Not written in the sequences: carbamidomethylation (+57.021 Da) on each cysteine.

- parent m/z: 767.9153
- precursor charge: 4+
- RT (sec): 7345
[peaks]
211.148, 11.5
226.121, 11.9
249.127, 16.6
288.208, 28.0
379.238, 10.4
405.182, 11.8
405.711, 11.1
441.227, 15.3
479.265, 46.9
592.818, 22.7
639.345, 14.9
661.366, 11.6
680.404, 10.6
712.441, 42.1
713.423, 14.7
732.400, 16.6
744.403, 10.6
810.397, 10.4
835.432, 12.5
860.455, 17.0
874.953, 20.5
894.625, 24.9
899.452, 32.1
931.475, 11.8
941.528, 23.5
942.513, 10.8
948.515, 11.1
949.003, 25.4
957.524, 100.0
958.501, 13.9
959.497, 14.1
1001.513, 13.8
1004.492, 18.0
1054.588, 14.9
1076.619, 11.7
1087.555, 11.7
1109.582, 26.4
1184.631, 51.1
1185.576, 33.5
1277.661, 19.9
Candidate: HHPQQLSAPLPAPLYSFPGASCPVLDLR [90%]
Mods: only the fixed ones; Calculated monoisotopic mass: 3067.5702 Da; Mass error: +20.2 ppm; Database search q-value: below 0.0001; Organism: Homo sapiens; Order not shown by the fragments: H1-A8, P9-L10, P11-A12, P13-L14, Y15-F17, G19-A20, S21-C22, P23-D26, L27-R28
Fragment annotation: 226.121: PGA internal, 288.208: y2, 379.238: APLP internal, 405.711: b7-H2O 2+, 441.227: b8-H2O 2+, 592.818: y11 2+, 639.345: b12 2+, 712.441: y6, 744.403: b14 2+, 810.397: b7-H2O, 860.455: b16-H2O 2+, 899.452: b8, 959.497: y8, 1087.555: y10, 1109.582: b10, 1184.631: y11, 1277.661: b12

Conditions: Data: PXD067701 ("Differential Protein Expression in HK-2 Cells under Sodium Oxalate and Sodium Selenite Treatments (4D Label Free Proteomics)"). Sample organism: Homo sapiens. Recorded for this sample: strain: HK-2; material: cells; treatment: sodium oxalate. Proteins were subjected to digestion with trypsin. Recorded with HCD fragmentation (instrument: Q Exactive).